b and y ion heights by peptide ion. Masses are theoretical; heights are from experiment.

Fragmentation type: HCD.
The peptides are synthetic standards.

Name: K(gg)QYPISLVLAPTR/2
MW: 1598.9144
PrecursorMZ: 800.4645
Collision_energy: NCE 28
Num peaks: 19
175.119 4 y1
371.204 20 b2
373.219 21 y3
444.257 13 y4
534.267 52 b3
557.341 10 y5
615.366 4 y11^2
656.409 9 y6
744.404 8 b5
769.493 4 y7
831.436 3 b6
856.525 15 y8
969.609 5 y9
1043.588 6 b8
1066.662 100 y10
1156.672 6 b9
1227.710 11 b10
1229.725 64 y11
1357.784 7 y12

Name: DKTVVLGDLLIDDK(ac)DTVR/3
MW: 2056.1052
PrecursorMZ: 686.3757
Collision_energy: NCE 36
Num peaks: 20
175.119 14 y1
244.129 4 b2
274.187 4 y2
345.177 3 b3
357.213 4 b7^2
375.235 22 y3
444.245 6 b4
490.262 15 y4
502.256 2 y8^2
543.314 14 b5
656.398 10 b6
660.367 32 y5
713.419 5 b7
775.394 38 y6
828.446 38 b8
890.421 100 y7
941.530 25 b9
1003.505 63 y8
1054.614 12 b10
1116.589 13 y9

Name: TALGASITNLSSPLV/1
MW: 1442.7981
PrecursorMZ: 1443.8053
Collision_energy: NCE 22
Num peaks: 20
328.223 8 y3
415.255 2 y4
501.267 2 b6
502.287 2 y5
614.351 10 b7
615.371 1 y6
715.398 11 b8
729.414 12 y7
829.441 14 b9
830.462 30 y8
942.525 100 b10
943.546 9 y9
1029.557 40 b11
1030.578 11 y10
1101.615 2 y11
1116.589 76 b12
1158.636 8 y12
1213.642 3 b13
1271.721 10 y13
1326.726 29 b14

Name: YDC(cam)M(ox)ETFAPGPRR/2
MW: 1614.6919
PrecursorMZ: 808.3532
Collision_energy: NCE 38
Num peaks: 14
175.119 100 y1
279.098 23 b2
327.196 13 y6^2
400.730 13 y7^2
439.128 51 b3
451.254 62 y8^2
485.294 8 y4
515.775 21 y9^2
582.347 62 y5
653.384 26 y6
669.308 28 y11^2
800.453 18 y7
901.500 21 y8
1030.543 13 y9

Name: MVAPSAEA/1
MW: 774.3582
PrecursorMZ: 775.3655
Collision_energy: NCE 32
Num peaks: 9
219.098 5 y2
231.116 16 b2
290.135 13 y3
302.153 10 b3
377.167 7 y4
474.219 100 y5
486.238 3 b5
545.257 25 y6
557.275 4 b6

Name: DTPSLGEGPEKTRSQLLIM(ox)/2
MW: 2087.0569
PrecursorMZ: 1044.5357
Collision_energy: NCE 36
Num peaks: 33
166.053 100 y1
217.082 37 b2
279.137 95 y2
314.135 8 b3
392.221 16 y3
401.167 41 b4
505.305 5 y4
514.251 11 b5
571.272 15 b6
633.364 2 y5
666.371 3 y11^2
684.841 22 b13^2
694.882 12 y12^2
700.315 14 b7
728.357 3 b14^2
757.336 8 b8
759.403 6 y13^2
787.914 17 y14^2
792.387 16 b15^2
844.456 14 y15^2
848.929 27 b16^2
876.497 14 y7
887.972 8 y16^2
905.471 56 b17^2
936.498 66 y17^2
962.013 26 b18^2
977.545 16 y8
987.022 14 y18^2
1105.640 8 y9
1331.735 13 y11
1368.675 3 b13
1388.757 23 y12
1574.821 4 y14

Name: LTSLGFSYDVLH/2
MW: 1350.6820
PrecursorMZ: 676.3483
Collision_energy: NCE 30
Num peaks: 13
156.077 36 y1
215.139 34 b2
269.161 26 y2
302.171 9 b3
368.229 8 y3
483.256 17 y4
619.345 24 b6
646.320 9 y5
733.352 35 y6
880.420 30 y7
937.441 100 y8
1050.526 23 y9
1137.557 48 y10

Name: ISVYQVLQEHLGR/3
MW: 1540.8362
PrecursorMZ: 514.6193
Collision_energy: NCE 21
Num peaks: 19
201.123 36 b2
232.140 3 y2
300.192 5 b3
345.224 2 y3
370.196 4 y6^2
426.738 9 y7^2
463.255 2 b4
476.272 13 y8^2
482.283 3 y4
540.301 27 y9^2
591.314 1 b5
611.326 3 y5
621.833 94 y10^2
671.367 100 y11^2
690.382 2 b6
714.883 98 y12^2
739.385 4 y6
852.469 4 y7
951.537 3 y8